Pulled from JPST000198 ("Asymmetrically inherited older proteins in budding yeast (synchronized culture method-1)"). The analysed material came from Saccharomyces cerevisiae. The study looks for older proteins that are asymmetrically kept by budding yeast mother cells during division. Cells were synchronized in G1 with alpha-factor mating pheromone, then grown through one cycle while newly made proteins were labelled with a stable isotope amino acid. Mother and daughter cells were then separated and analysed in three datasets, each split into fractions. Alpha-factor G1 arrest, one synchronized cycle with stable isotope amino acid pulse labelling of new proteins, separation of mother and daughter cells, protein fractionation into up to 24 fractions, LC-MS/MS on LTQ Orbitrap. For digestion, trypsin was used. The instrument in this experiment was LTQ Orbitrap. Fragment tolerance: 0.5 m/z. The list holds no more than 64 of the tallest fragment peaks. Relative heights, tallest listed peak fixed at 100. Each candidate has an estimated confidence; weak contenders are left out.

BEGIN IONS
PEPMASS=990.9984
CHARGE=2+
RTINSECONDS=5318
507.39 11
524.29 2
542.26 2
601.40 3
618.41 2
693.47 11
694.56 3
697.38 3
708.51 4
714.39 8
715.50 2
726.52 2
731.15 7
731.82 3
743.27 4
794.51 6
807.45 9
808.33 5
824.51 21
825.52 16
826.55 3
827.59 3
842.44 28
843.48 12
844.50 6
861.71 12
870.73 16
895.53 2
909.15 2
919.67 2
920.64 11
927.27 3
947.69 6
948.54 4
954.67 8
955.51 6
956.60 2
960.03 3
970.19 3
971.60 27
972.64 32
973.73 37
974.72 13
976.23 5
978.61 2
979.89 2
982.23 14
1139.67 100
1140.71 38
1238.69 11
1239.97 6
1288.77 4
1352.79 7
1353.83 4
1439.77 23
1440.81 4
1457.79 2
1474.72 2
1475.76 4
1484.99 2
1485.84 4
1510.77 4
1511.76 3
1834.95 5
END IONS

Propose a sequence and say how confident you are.
LQTQASNVFPTTWSC[Carbamidomethyl]IK (prob. 0.99)

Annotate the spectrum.
1139.67: y9, 1140.71: y9+i, 972.64: b9-NH3, 842.44: b8, 971.60: b9-H2O, 1439.77: y12, 824.51: b8-H2O, 870.73: y15^2, 982.23: p-H2O^2, 843.48: b8+i, 861.71: y15-H2O^2, 693.47: y5, 507.39: y4, 1238.69: y10, 1352.79: y11, 794.51: y6, 1834.95: b16, 1353.83: y11+i, 1510.77: y13, 1288.77: b12, 1440.81: y12+i, 601.40: a6, 694.56: y5+i, 1511.76: y13+i, 542.26: b5, 1457.79: b13-NH3, 895.53: y7, 1474.72: b13, 524.29: b5-H2O, 726.52: b7-NH3

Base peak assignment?
m/z 1139.67 is due to y9, that is, the last 9 residues (FPTTWSCIK), charge 1+.